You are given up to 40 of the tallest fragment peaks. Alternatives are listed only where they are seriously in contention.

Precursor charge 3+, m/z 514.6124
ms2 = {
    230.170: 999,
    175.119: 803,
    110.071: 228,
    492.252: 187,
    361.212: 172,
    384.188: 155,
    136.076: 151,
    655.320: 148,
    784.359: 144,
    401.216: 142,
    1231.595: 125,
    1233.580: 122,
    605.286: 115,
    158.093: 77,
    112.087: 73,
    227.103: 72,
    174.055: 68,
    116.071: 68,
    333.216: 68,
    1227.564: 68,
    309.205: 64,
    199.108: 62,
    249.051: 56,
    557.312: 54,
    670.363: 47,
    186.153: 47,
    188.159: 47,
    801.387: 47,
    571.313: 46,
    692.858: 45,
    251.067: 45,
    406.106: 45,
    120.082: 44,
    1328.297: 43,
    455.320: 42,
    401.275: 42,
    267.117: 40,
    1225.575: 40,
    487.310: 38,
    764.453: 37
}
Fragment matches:
| m/z | ion |
|---|---|
| 175.119 | y1 +R |
| 401.216 | y3 +PE |
| 361.212 | b1 +(+229.16)-M |
| 492.252 | b2 +M |
| 655.320 | b3 +Y |
| 784.359 | b4 +E |
| 571.313 | b5 2+ +K(+229.16) |
| 158.093 | y1-NH3 |
| 384.188 | y3-NH3 |
| 333.216 | a1 |
| 199.108 | int PE-CO |
| 227.103 | int PE |
| 455.320 | int K(+229.16)P |
| 487.310 | int EK(+229.16) |
| 112.087 | imm(R-NH3) |
| 136.076 | imm(Y) |
| 230.170 | whole tag |
Putative peptide: (+229.16)-MMYEK(+229.16)PER
Confidence: 99%
Modified residues: a TMT 6/10/11-plex tag on the N-terminus and a TMT 6/10/11-plex tag on K5
Chemical formula: C62[13C]8H114N14[15N]2O18S2
Calculated monoisotopic mass: 1540.8148 Da
Bond coverage: 6 of 7
From protein: Deoxycytidine kinase (DCK, P27707)
Protein positions: 84-91
Species: Homo sapiens
Measured neutral mass: 1540.815 Da
Termini: one end was not made by the enzyme
Order not fixed by the main ion series: P6-E7

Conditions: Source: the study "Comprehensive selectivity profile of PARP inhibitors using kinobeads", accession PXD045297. The biological material was derived from Homo sapiens. The sample: material: lysate mix of HEK293, K-562, HepG2 cells and placenta; method: kinobeads pull-down, TMT labelled. Digestion protease: trypsin.